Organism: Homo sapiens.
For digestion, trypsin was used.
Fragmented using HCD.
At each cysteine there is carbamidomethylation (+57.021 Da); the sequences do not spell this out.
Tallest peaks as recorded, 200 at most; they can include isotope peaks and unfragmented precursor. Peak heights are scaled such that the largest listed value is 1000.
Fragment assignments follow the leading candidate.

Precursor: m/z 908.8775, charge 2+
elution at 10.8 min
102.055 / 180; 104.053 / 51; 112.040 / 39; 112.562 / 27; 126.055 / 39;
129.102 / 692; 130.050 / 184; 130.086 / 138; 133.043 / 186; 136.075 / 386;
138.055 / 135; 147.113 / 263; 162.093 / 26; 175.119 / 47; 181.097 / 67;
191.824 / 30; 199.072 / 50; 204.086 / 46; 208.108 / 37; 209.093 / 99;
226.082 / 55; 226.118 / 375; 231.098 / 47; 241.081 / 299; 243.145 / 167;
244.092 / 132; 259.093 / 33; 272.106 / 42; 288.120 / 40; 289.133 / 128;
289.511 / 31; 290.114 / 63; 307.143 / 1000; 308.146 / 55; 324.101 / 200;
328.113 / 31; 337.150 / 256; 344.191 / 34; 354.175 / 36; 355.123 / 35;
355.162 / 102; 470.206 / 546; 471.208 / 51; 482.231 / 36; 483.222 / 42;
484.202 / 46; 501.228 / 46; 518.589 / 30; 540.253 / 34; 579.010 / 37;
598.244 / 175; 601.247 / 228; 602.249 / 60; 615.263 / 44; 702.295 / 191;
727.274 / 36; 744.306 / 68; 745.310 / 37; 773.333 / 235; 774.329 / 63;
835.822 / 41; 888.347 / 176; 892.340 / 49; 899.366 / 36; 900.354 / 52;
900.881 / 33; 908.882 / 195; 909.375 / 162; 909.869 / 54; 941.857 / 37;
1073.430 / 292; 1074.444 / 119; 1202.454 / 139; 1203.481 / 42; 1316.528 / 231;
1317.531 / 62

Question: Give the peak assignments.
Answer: 147.113 y1; 307.143 y2; 470.206 y3; 601.247 y4; 702.295 y5; 773.333 y6; 888.347 y7; 1073.430 y9; 1316.528 y11; 130.050 b1; 259.093 b2; 501.228 b4; 615.263 b5; 744.306 b6; 835.822 b14(2+); 129.102 y1-18; 130.086 y1-17; 289.133 y2-18; 290.114 y2-17; 241.081 b2-18; 355.123 b3-18; 483.222 b4-18; 484.202 b4-17; 598.244 b5-17; 102.055 a1; 231.098 a2; 900.354 p-17(2+); 226.082 EN-18 internal; 243.145 NK internal; 244.092 EN internal; 288.120 DAT internal; 324.101 YC internal; 104.053 imm. M; 133.043 imm. C(cam); 136.075 imm. Y; 308.146 y2 iso1; 471.208 y3 iso1; 602.249 y4 iso1; 745.310 b6 iso1; 1317.531 y11 iso1

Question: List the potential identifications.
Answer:
#1 (ac)-SENKNEGQDATMYCK (0.99)

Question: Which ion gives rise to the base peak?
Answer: m/z 307.143, ion y2, the last 2 residues (CK), charge 1+.

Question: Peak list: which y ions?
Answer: y1, y2, y3, y4, y5, y6, y7, y9 and y11.